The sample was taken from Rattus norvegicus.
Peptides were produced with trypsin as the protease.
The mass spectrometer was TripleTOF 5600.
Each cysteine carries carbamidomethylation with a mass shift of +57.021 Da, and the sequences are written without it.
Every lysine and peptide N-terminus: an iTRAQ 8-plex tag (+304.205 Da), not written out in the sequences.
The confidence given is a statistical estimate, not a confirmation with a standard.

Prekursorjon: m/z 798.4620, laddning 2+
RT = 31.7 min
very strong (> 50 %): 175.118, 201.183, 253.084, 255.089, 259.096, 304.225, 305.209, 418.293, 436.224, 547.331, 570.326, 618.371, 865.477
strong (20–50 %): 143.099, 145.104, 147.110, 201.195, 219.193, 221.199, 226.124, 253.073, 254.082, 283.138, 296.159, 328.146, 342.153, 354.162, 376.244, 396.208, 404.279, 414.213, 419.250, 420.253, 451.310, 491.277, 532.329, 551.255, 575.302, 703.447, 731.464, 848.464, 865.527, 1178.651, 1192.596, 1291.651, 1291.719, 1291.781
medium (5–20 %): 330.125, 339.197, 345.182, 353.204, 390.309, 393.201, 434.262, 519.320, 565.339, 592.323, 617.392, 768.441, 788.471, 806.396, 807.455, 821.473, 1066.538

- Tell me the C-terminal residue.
  Arginine, symbol R.

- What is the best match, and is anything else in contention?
  1. LEALPPTPGQLR 99%

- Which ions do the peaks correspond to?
  y1 (175.12); internal PGQ (283.14); internal PPT (296.16); intact tag (305.21); a1 (390.31); b1 (418.29); b2 (547.33); y5 (570.33); b3 (618.37); b4 (731.46); y7 (768.44); y8-NH3 (848.46); y8 (865.48); y11 (1178.65); b10-NH3 (1291.72)